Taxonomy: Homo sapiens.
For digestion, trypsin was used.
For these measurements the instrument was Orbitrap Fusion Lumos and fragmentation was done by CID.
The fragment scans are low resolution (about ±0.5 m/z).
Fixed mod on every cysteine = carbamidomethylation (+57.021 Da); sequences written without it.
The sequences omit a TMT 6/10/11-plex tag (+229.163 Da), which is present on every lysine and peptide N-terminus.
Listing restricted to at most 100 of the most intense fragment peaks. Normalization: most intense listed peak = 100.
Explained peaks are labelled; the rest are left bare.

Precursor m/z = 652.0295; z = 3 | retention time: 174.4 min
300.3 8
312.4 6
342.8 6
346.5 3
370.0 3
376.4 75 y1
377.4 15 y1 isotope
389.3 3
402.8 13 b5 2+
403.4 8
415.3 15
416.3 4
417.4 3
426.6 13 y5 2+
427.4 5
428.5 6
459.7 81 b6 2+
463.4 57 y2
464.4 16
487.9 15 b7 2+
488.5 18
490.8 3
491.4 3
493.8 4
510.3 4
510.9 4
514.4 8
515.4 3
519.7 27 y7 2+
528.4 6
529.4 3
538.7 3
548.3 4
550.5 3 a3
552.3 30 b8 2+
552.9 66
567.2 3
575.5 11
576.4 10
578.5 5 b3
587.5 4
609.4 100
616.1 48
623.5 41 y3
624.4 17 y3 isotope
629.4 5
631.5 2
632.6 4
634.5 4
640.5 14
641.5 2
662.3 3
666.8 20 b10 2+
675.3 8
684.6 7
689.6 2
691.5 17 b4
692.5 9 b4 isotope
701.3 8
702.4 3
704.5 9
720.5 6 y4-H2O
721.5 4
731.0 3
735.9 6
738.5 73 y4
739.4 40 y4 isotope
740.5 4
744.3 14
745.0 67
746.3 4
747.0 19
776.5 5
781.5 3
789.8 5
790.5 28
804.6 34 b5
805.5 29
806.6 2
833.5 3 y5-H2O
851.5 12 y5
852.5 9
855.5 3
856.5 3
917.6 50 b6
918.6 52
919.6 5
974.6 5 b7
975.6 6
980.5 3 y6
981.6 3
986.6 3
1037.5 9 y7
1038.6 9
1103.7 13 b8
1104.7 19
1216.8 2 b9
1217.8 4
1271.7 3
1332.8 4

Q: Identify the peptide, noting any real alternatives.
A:
1) AYNILIGELDCSK 99%

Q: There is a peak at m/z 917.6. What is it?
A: At m/z 917.6 the ion is b6, which denotes the first 6 residues (AYNILI), charge 1+.

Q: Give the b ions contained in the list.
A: b3, b4, b5, b6, b7, b8, b9 and b10.